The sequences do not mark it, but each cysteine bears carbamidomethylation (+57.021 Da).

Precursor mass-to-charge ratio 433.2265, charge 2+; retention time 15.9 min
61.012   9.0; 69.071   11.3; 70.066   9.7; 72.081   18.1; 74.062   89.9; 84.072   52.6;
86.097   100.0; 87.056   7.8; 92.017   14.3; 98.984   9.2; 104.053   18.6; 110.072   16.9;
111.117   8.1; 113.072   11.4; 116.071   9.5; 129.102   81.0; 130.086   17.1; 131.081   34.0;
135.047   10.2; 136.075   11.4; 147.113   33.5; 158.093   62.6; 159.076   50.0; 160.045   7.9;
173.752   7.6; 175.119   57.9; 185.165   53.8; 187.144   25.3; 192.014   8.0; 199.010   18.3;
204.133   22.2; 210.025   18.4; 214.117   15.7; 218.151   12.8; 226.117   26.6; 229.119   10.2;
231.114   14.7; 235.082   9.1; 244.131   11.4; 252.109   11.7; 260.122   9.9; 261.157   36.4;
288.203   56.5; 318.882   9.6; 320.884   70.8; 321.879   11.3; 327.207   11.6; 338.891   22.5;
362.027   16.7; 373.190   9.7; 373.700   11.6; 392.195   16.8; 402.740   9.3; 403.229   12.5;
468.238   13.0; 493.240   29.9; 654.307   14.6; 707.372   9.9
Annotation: 86.10 (immonium L/I); 87.06 (immonium N); 104.05 (immonium M); 129.10 (y1-H2O); 130.09 (y1-NH3); 131.08 (a2); 147.11 (y1); 159.08 (b2); 244.13 (y2-NH3); 260.12 (b3); 261.16 (y2); 373.70 (y7-H2O++); 392.20 (y3); 493.24 (y4); 707.37 (y6)
Possible sequences:
- TGTLTMNK	99%
Mods: none
Chemical formula: C35H64N10O13S
Calculated monoisotopic mass: 864.4375 Da
Intensity explained: 34%
Cleavages seen: 6 of 7
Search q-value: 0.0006
Organism: Streptococcus pneumoniae
Order taken from the database: T1-G2

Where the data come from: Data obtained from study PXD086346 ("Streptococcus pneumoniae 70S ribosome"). The sample was taken from Streptococcus pneumoniae TIGR4. The sample: strain: TIGR4; material: purified 70S ribosome; genotype: wild type; extract: in-gel trypsin digest, three gel slices. Proteolytic enzyme: trypsin. Acquisition was done on Q Exactive HF.